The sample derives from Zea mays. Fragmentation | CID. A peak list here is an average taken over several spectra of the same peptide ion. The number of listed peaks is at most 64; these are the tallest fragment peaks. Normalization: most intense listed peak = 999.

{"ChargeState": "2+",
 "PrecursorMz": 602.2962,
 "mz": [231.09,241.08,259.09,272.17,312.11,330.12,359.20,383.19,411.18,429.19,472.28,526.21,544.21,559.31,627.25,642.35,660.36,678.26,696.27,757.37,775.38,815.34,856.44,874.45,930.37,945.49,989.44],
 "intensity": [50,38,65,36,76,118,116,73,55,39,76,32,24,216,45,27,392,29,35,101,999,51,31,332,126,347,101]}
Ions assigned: y2 at 272.17, y3 at 359.20, y4 at 472.28, y5 at 559.31, y6 at 660.36, y7 at 775.38, y8 at 874.45, y9 at 945.49, b2 at 259.09, b3 at 330.12, b4 at 429.19, b5 at 544.21, y6-H2O at 642.35, y7-H2O at 757.37, y8-H2O at 856.44, b2-H2O at 241.08, b3-H2O at 312.11, b4-H2O at 411.18, b5-H2O at 526.21, b6-H2O at 627.25, a2 at 231.09
Assignment: EEAVDTSISPR [99%]
Calculated mass: 1202.5779 Da | Share of listed intensity explained: 89% | Bonds covered: 8 of 10